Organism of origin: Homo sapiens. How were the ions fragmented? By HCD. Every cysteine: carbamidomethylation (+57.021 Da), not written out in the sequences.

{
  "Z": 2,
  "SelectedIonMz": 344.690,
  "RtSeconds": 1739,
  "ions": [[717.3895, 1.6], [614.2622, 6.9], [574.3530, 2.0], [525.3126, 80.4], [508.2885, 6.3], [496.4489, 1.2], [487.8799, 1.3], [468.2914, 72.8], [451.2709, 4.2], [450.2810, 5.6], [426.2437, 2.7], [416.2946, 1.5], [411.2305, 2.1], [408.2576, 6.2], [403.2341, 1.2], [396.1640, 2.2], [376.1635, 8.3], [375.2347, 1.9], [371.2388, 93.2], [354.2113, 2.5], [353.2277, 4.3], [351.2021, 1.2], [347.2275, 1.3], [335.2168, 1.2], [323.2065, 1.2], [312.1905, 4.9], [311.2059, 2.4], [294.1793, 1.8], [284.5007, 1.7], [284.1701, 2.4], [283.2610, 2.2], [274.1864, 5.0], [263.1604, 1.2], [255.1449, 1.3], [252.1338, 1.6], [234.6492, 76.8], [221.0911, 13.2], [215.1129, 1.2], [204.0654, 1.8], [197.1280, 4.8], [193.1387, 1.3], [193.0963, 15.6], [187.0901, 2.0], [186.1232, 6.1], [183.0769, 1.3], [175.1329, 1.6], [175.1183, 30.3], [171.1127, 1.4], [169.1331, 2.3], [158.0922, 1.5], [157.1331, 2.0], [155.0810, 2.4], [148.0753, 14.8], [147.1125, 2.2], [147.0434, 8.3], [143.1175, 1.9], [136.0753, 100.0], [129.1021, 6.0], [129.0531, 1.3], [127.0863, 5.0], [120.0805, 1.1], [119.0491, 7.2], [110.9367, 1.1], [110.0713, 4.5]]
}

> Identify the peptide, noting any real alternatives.
YGPPVR
Probability: 90%

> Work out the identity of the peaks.
127.0863: int(GP-28)
136.0753: Imm-Y
155.0810: int(GP)
158.0922: y1-17
169.1331: int(PV-28)
175.1183: y1
193.0963: a2
197.1280: int(PV)
221.0911: b2
234.6492: y4^2
252.1338: int(GPP)
263.1604: y5^2
274.1864: y2
294.1793: int(PPV)
351.2021: int(GPPV)
353.2277: y3-18
354.2113: y3-17
371.2388: y3
450.2810: y4-18
468.2914: y4
508.2885: y5-17
525.3126: y5

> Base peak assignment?
m/z 136.0753 is assigned as Imm-Y, that is, the immonium ion of tyrosine.

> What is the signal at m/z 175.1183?
For m/z 175.1183, the assignment is y1: the last residue (R), charge 1+.